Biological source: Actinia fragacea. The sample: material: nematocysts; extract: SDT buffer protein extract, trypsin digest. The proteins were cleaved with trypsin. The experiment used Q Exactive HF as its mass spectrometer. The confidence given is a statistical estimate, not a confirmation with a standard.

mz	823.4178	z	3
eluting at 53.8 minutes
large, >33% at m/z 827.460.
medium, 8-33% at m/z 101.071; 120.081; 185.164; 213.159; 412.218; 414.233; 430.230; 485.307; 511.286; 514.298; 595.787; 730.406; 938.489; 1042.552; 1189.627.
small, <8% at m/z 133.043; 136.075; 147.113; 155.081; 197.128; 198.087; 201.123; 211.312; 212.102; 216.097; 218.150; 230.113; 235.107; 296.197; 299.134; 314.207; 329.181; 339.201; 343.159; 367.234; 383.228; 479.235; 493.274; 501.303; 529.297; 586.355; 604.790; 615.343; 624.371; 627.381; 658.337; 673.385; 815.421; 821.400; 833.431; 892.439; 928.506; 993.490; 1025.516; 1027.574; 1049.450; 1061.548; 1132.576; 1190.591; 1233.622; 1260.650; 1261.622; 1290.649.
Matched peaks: y1 at 147.113, y2 at 218.150, y5 at 485.307, y6 at 586.355, y7 at 673.385, y8 at 730.406, y9 at 827.460, y9++ at 414.233, y11 at 1042.552, y12 at 1189.627, y13 at 1260.650, b2 at 213.159, b3 at 314.207, b7 at 658.337, b8 at 821.400, b9 at 892.439, b10 at 993.490, y2-NH3 at 201.123, y10-NH3 at 938.489, y11-NH3 at 1025.516, y17-H2O++ at 815.421, b3-H2O at 296.197, b4-H2O at 367.234, a2 at 185.164, internal PG at 155.081, internal QS-H2O at 198.087, internal TQ-H2O at 212.102, internal QS at 216.097, internal TQ at 230.113, internal YA at 235.107, internal PGLA at 339.201, internal PGST at 343.159, immonium Q at 101.071, immonium F at 120.081, immonium Y at 136.075
Assignment: LVTADGTYATQSAFSQPGSTPGLAK (confident)
Mods: none | Chemical formula: C108H170N28O38 | Calculated monoisotopic mass: 2467.2231 Da | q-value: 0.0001 | Protein match: Coatomer subunit beta (LOC116298079, A0A6P8IBR2) | Location: 518-542 | Precursor neutral mass: 2467.232 Da